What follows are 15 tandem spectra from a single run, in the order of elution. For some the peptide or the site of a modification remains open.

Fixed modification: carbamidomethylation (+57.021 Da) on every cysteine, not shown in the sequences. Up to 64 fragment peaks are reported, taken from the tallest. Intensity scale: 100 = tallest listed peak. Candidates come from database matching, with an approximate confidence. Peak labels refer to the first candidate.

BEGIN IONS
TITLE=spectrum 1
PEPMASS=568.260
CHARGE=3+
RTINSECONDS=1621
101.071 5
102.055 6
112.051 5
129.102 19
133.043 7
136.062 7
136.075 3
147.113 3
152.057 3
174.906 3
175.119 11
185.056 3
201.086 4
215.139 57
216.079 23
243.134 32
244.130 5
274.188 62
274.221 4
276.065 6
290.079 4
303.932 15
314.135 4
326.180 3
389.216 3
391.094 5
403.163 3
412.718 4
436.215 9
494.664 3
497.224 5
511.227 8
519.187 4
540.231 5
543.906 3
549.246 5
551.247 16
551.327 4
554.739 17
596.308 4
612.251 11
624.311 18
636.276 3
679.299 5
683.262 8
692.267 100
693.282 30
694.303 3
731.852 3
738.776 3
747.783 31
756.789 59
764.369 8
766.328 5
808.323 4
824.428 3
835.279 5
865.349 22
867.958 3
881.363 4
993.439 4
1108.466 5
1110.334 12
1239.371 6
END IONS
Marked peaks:
mz,ion
175.119,y(1) +R
436.215,y(4) +SSS
551.247,y(5) +D
679.299,y(6) +Q
766.328,y(7) +S
881.363,y(8) +D
540.231,y(10)²⁺ +PT
511.227,b(5)
624.311,b(6) +I
101.071,imm Q
Best hit: TGSHQIPTDSQDSSSR
Assignment confidence: 90%
Explained intensity: 11%; Species: Mus musculus; Neutral mass: 1701.758 Da

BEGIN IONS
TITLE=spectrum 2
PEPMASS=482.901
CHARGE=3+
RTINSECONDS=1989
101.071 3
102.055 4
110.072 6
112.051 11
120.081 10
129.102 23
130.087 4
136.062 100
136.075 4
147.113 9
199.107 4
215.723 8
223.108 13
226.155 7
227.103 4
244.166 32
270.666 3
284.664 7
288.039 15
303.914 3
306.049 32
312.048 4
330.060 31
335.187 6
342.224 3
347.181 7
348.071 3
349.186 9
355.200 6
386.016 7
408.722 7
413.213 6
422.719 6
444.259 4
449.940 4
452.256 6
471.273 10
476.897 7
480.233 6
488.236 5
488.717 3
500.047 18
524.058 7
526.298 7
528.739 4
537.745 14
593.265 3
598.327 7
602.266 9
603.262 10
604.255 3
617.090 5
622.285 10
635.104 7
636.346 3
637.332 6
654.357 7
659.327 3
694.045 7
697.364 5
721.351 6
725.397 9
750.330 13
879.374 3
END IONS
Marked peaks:
mz,ion
147.113,y(1) +K
244.166,y(2) +P
488.236,y(4) +DE
603.262,y(5) +D
750.330,y(6) +F
879.374,y(7) +E
488.717,y(8)²⁺ +P
342.224,b(3) +GRK
284.664,b(5)²⁺ +EP
697.364,b(6) +E
349.186,b(6)²⁺
422.719,b(7)²⁺ +F
480.233,b(8)²⁺ +D
537.745,b(9)²⁺ +D
602.266,b(10)²⁺ +E
129.102,y(1)-H2O
130.087,y(1)-NH3
226.155,y(2)-H2O
355.200,y(3)-H2O
528.739,b(9)-H2O²⁺
593.265,b(10)-H2O²⁺
476.897,precursor-H2O³⁺
102.055,imm E
120.081,imm F
Best hit: GRKEPEFDDEPK
Assignment confidence: 99%
Explained intensity: 33%; Species: Mus musculus; Neutral mass: 1445.681 Da

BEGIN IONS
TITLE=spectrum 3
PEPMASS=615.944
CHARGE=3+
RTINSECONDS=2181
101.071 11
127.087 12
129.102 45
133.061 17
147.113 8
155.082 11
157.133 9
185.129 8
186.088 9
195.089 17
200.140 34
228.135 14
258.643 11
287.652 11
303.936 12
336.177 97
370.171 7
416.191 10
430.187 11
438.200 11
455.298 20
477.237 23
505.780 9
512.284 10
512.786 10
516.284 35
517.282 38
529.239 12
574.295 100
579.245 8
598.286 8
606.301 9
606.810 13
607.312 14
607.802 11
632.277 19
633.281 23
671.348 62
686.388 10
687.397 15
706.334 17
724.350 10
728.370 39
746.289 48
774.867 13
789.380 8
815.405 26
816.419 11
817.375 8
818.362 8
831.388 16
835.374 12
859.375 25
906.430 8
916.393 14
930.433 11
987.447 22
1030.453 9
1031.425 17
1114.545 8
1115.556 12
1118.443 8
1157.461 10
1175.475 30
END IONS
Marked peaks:
mz,ion
477.237,y(5)
574.295,y(6) +P
287.652,y(6)²⁺
671.348,y(7) +P
336.177,y(7)²⁺
728.370,y(8) +G
815.405,y(9) +S
930.433,y(10) +D
987.447,y(11) +G
529.239,b(5)
746.289,b(7) +CG
859.375,b(8) +L
430.187,b(8)²⁺
916.393,b(9) +G
1031.425,b(10) +D
1118.443,b(11) +S
1175.475,b(12) +G
1157.461,b(12)-H2O
579.245,b(12)-H2O²⁺
127.087,internal GP-CO
155.082,internal GP
228.135,internal GLG
Best hit: AREGDCGLGDSGPPGTSGR
Assignment confidence: 99%
Explained intensity: 51%; Species: Mus musculus; Neutral mass: 1844.810 Da

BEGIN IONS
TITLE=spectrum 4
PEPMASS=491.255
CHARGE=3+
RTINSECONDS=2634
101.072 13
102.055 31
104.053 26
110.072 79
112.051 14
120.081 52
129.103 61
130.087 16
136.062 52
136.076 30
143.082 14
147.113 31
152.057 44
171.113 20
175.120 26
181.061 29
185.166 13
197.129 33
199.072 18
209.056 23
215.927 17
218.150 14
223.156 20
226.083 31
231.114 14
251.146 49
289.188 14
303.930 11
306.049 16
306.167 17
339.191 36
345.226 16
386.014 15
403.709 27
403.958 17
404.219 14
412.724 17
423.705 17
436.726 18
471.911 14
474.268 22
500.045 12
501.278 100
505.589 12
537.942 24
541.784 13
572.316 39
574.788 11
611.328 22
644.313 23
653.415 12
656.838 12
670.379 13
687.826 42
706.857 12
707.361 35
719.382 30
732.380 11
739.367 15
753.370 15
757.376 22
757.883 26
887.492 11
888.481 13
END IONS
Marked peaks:
mz,ion
175.120,y(1) +R
404.219,y(3) +TQ
501.278,y(4) +P
572.316,y(5) +A
719.382,y(6) +F
251.146,b(2) +HI
753.370,b(7)
223.156,a(2)
101.072,imm Q
104.053,imm M
110.072,imm H
120.081,imm F
Best hit: HIKDAGMFAPTQR
Assignment confidence: 99%
Explained intensity: 30%; Species: Mus musculus; Neutral mass: 1470.743 Da

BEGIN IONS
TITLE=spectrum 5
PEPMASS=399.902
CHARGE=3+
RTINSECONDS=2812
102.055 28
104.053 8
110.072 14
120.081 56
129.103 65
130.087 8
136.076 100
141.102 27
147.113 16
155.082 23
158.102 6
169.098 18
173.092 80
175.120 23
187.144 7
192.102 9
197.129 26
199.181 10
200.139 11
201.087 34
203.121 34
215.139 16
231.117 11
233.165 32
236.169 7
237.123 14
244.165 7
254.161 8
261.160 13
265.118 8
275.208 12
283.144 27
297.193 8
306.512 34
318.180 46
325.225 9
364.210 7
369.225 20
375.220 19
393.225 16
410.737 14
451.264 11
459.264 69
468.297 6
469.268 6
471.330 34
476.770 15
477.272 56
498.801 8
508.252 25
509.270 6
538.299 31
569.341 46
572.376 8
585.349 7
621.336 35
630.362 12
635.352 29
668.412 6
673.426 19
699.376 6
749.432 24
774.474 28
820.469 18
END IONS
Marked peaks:
mz,ion
147.113,y(1) +K
275.208,y(2) +K
471.330,y(4) +PV
236.169,y(4)²⁺
572.376,y(5) +T
673.426,y(6) +T
774.474,y(7) +T
469.268,y(8)²⁺ +Y
261.160,b(2) +IF
129.103,y(1)-H2O
130.087,y(1)-NH3
233.165,a(2)
325.225,internal PVK
120.081,imm F
136.076,imm Y
Best hit: IFYTTTPVKK
Assignment confidence: 99%
Explained intensity: 29%; Species: Mus musculus; Neutral mass: 1196.684 Da

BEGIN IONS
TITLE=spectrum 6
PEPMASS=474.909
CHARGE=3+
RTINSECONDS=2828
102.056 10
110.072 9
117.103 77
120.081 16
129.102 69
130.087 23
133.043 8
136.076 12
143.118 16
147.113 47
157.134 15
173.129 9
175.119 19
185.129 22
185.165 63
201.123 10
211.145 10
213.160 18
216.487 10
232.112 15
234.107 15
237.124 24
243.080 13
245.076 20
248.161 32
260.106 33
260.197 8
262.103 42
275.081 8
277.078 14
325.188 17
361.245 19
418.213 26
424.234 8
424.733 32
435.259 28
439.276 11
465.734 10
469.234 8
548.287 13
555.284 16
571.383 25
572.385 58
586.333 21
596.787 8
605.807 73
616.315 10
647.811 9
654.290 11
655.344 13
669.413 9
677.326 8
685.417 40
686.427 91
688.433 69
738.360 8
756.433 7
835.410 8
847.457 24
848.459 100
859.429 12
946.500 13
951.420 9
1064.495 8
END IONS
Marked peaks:
mz,ion
175.119,y(1) +R
548.287,y(4) +ELM
647.811,y(10)²⁺
469.234,precursor-NH3³⁺
102.056,imm E
133.043,imm C(cam)
Best hit: KCSEEIKELMR
Assignment confidence: 90%
Explained intensity: 4%; Species: Mus musculus; Neutral mass: 1421.705 Da

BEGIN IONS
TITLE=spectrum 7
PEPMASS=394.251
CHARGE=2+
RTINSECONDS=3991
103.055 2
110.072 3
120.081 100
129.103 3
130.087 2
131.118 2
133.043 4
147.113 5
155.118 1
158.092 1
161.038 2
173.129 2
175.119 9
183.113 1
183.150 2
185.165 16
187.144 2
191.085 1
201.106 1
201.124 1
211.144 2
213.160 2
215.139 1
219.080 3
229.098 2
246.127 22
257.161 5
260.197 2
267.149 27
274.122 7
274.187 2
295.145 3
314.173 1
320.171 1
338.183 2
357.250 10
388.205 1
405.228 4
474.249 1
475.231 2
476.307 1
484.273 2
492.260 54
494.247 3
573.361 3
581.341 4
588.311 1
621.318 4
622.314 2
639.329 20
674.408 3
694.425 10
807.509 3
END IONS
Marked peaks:
mz,ion
147.113,y(1) +K
260.197,y(2) +L
573.361,y(5) +LEA
674.408,y(6) +T
215.139,b(2) +LT
129.103,y(1)-H2O
130.087,y(1)-NH3
187.144,a(2)
Best hit: LTLEALK
Assignment confidence: 80%
Also possible: LSVDLIK (confidence 10%); other (confidence 10%)
Another sequence also explains some of the peaks.
Neutral mass: 786.487 Da
Another precursor seems to contribute: VICILSHPIK, 3+, precursor 393.90. Ions: b(2) 213.160, y(3) 357.250, y(5) 581.341, y(6) 694.425, y(7) 807.509

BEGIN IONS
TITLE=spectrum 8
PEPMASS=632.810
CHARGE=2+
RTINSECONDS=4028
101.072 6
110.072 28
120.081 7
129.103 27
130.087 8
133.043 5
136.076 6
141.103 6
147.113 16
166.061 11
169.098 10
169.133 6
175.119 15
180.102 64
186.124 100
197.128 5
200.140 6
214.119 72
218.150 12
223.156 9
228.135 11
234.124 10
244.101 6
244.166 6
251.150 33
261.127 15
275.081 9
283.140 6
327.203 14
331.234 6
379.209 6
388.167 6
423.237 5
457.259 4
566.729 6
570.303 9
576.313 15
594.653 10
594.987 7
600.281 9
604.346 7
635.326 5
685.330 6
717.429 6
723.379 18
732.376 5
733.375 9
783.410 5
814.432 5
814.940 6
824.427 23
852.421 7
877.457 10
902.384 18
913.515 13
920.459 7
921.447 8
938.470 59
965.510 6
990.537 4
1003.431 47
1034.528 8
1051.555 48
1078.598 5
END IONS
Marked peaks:
mz,ion
175.119,y(1) +R
604.346,y(5)
717.429,y(6) +L
877.457,y(7) +C
990.537,y(8) +L
275.081,b(2) +CN
388.167,b(3) +L
133.043,a(1)
Best hit: CNLCLTTNLR
Assignment confidence: 90%
Explained intensity: 7%; Species: Mus musculus; Neutral mass: 1263.605 Da
Another precursor seems to contribute: LM[+15.9949]TGCDFTFR, 2+, precursor 632.28. Ions: b(2) 261.127, y(3) 423.237, y(4) 570.303, y(5) 685.330, y(7) 902.384, y(8) 1003.431

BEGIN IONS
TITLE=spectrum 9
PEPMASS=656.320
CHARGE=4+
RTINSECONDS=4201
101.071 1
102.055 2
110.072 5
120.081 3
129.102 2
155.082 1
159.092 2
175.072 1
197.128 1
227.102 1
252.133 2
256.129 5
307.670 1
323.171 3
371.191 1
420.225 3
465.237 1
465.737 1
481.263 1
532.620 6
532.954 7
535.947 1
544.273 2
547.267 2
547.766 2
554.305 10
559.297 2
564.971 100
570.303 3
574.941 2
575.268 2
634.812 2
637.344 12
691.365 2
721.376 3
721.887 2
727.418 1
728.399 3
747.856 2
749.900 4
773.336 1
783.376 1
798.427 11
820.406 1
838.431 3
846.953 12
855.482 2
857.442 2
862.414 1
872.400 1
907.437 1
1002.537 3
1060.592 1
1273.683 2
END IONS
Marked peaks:
mz,ion
544.273,y(5)
728.399,y(7) +AL
857.442,y(8) +E
634.812,b(11)²⁺
747.856,b(13)²⁺ +PE
783.376,b(14)²⁺ +A
129.102,y(1)-H2O
102.055,imm E
110.072,imm H
Best hit: THTENSEKVLEPEAAEEALENGPK
Assignment confidence: 90%
Explained intensity: 8%; Species: Mus musculus; Neutral mass: 2621.251 Da
Another precursor seems to contribute: SSVPPGPAPPLQFHPQGPR, 3+, precursor 656.02. Ions: b(2) 175.072, b(4) 371.191, y(5) 554.305, y(6) 691.365, y(7) 838.431, y(11) 1273.683

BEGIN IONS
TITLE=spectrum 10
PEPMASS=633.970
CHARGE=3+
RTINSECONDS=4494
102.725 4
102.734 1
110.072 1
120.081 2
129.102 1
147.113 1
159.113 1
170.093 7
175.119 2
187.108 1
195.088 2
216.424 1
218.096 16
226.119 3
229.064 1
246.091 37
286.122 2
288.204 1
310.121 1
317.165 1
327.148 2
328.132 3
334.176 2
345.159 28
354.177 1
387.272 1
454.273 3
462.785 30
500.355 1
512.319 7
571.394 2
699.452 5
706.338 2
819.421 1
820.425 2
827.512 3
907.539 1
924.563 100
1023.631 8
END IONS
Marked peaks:
mz,ion
147.113,y(1) +K
195.088,b(2) +GH
129.102,y(1)-H2O
110.072,imm H
Best hit: GHTSYAQLLEHCLQDK
Assignment confidence: 60%
Also possible: M[+15.9949]DDEEETYRLWKIR (confidence 10%); other (confidence 30%)
Another sequence also explains some of the peaks.
Neutral mass: 1898.888 Da
Another precursor seems to contribute: NMVPQQALVIR, 2+, precursor 634.86. Ions: y(1) 175.119, b(2) 246.091, y(2) 288.204, b(3) 345.159, y(3) 387.272, y(4) 500.355, y(5) 571.394, y(6) 699.452, y(7) 827.512, y(8) 924.563, y(9) 1023.631

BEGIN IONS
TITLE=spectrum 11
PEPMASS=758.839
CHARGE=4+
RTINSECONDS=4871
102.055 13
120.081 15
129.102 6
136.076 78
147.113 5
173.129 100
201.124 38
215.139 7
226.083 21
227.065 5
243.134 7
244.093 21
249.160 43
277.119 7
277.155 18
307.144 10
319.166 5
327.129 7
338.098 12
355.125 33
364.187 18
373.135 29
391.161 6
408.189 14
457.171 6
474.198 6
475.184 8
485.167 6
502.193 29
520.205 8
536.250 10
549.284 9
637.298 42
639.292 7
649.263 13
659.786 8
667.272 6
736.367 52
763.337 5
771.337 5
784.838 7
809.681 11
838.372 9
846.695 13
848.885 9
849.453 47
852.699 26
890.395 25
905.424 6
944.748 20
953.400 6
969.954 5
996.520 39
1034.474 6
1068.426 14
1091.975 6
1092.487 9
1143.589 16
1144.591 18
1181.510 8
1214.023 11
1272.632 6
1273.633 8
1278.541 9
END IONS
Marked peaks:
mz,ion
549.284,y(4)
838.372,y(7) +SSD
953.400,y(8) +D
1068.426,y(9) +D
1181.510,y(10) +L
659.786,y(11)²⁺ +H
784.838,y(13)²⁺ +SY
848.885,y(14)²⁺ +K
905.424,y(15)²⁺ +I
969.954,y(16)²⁺ +E
1034.474,y(17)²⁺ +E
1091.975,y(18)²⁺ +D
771.337,y(19)³⁺ +E
1214.023,y(20)²⁺ +D
809.681,y(20)³⁺
1278.541,y(21)²⁺ +E
852.699,y(21)³⁺
890.395,y(22)³⁺ +L
944.748,y(23)³⁺ +Y
201.124,b(2) +SL
364.187,b(3) +Y
173.129,a(2)
215.139,internal TL
243.134,internal LE
249.160,internal LY-CO
277.155,internal LY
102.055,imm E
136.076,imm Y
Best hit: SLYLEDEDEEIKSYHLDDSSDTLCR
Assignment confidence: 99%
Explained intensity: 49%; Species: Mus musculus; Neutral mass: 3031.327 Da
Another precursor seems to contribute: ENEFFIVTQTCK, 2+, precursor 758.36. Ions: y(1) 147.113, b(2) 244.093, y(2) 307.144, b(3) 373.135, y(3) 408.189, b(4) 520.205, y(4) 536.250, y(5) 637.298, b(5) 667.272, y(6) 736.367, y(7) 849.453, y(8) 996.520, y(9) 1143.589, y(10) 1272.632

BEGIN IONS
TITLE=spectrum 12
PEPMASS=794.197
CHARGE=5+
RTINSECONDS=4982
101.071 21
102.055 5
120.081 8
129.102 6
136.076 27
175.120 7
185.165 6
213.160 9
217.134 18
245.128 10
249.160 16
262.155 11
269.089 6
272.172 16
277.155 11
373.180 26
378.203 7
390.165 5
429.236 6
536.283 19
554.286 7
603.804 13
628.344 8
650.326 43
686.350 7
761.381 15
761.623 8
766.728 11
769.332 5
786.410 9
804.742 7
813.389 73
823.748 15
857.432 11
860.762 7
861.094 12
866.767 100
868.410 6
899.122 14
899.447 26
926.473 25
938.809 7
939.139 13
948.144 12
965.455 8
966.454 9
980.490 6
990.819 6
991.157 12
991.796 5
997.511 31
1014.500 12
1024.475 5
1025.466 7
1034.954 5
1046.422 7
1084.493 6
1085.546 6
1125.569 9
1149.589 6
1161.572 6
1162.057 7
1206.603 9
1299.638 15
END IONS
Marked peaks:
mz,ion
175.120,y(1) +R
272.172,y(2) +P
536.283,y(4) +YT
650.326,y(5) +N
813.389,y(6) +Y
926.473,y(7) +L
997.511,y(8) +A
1125.569,y(9) +Q
277.155,b(2) +IY
378.203,b(3) +T
686.350,b(18)³⁺
1085.546,b(19)²⁺ +I
1149.589,b(20)²⁺ +Q
766.728,b(20)³⁺
1206.603,b(22)²⁺ +GG
804.742,b(22)³⁺
823.748,b(23)³⁺ +G
1299.638,b(24)²⁺ +E
866.767,b(24)³⁺
899.122,b(25)³⁺ +P
948.144,b(26)³⁺ +F
990.819,b(27)³⁺ +Q
1014.500,b(28)³⁺ +A
980.490,y(8)-NH3
554.286,y(9)-H2O²⁺
761.381,b(7)-H2O
249.160,a(2)
217.134,internal PF-CO
245.128,internal PF
101.071,imm Q
102.055,imm E
120.081,imm F
136.076,imm Y
991.157,b(27)³⁺ isotope
Best hit: IYTLSSNKPQRPGFSHENIQGGGEPFQALYNYTPR
Assignment confidence: 99%
Explained intensity: 69%; Species: Mus musculus; Neutral mass: 3965.949 Da

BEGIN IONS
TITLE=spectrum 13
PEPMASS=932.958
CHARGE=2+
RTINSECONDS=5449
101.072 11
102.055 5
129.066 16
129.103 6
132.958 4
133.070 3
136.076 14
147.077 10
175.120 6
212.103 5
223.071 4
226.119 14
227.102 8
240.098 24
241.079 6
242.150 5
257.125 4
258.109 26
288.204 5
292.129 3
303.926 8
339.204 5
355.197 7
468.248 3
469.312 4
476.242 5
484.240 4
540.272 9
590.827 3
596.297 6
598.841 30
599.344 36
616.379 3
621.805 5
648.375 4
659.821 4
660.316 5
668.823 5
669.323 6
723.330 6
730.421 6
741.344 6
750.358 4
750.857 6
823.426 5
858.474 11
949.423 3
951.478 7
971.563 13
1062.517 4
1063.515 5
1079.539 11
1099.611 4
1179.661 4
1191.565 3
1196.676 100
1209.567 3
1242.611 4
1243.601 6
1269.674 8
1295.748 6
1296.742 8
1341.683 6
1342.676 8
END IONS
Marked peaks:
mz,ion
129.103,y(1)-H2O
596.297,b(5)-NH3
101.072,imm Q
102.055,imm E
Best hit: LLQEENCDIFQNLTK
Assignment confidence: 60%
Also possible: other (confidence 40%)
Neutral mass: 1863.901 Da

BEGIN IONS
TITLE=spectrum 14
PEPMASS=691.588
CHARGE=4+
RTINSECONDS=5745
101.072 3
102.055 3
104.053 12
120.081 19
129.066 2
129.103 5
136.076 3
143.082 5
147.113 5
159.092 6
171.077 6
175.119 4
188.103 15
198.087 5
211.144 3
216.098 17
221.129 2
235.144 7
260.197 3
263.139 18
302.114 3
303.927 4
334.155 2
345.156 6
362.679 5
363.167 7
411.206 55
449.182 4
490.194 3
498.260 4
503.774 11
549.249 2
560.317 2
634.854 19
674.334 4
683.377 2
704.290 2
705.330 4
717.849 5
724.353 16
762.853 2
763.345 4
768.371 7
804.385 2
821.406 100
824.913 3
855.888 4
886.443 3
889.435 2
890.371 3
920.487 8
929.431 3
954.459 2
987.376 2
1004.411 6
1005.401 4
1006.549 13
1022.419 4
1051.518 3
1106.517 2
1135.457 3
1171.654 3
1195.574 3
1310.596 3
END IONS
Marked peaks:
mz,ion
147.113,y(1) +K
705.330,y(5)
1106.517,y(9)
674.334,y(11)²⁺ +LQ
717.849,y(12)²⁺ +S
768.371,y(13)²⁺ +T
824.913,y(14)²⁺ +I
889.435,y(15)²⁺ +E
129.103,y(1)-H2O
102.055,a(1)
101.072,imm Q
136.076,imm Y
Best hit: EKQETLQEEITSLQSSVQHYEEK
Assignment confidence: 90%
Explained intensity: 9%; Species: Mus musculus; Neutral mass: 2762.323 Da
Another precursor seems to contribute: NTFWDVDGSMVPPEWHR, 3+, precursor 691.65. Ions: y(1) 175.119, b(2) 216.098, b(3) 363.167, y(3) 498.260, b(4) 549.249, y(5) 724.353, b(6) 763.345, y(6) 821.406, b(9) 1022.419, y(8) 1051.518, y(10) 1195.574, y(11) 1310.596

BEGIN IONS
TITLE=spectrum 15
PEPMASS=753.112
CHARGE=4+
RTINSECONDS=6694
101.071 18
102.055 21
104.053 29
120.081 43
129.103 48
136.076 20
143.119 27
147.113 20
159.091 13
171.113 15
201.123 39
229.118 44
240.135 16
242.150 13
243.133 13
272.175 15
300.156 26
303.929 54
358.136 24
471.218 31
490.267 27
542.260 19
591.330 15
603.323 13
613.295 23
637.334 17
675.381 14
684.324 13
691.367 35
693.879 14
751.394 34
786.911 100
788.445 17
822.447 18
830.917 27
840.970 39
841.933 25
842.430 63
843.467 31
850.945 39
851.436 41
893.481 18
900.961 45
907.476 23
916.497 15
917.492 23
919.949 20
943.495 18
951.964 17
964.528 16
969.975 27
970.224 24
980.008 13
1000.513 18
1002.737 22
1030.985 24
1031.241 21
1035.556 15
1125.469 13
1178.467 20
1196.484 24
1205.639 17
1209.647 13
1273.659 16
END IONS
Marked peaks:
mz,ion
147.113,y(1) +K
788.445,y(7)
917.492,y(8) +E
1273.659,y(11) +DQL
637.334,y(11)²⁺
693.879,y(12)²⁺ +I
751.394,y(13)²⁺ +D
786.911,y(14)²⁺ +A
850.945,y(15)²⁺ +Q
907.476,y(16)²⁺ +L
1000.513,y(18)²⁺ +DA
1196.484,b(10)
129.103,y(1)-H2O
841.933,y(15)-H2O²⁺
842.430,y(15)-NH3²⁺
240.135,b(2)-H2O
1178.467,b(10)-H2O
102.055,a(1)
300.156,internal DAL
101.071,imm Q
104.053,imm M
120.081,imm F
Best hit: EKDFEETMDALQADIDQLEAEKAELK
Assignment confidence: 90%
Explained intensity: 40%; Species: Mus musculus; Neutral mass: 3008.419 Da

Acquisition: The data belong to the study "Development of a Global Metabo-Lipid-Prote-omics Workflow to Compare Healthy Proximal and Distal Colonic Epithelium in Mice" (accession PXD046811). The analysed material came from Mus musculus. Sample conditions: genotype: wild type; health: healthy. Proteins were cut into peptides with trypsin. Precursors were fragmented using HCD; instrument: Q Exactive HF-X.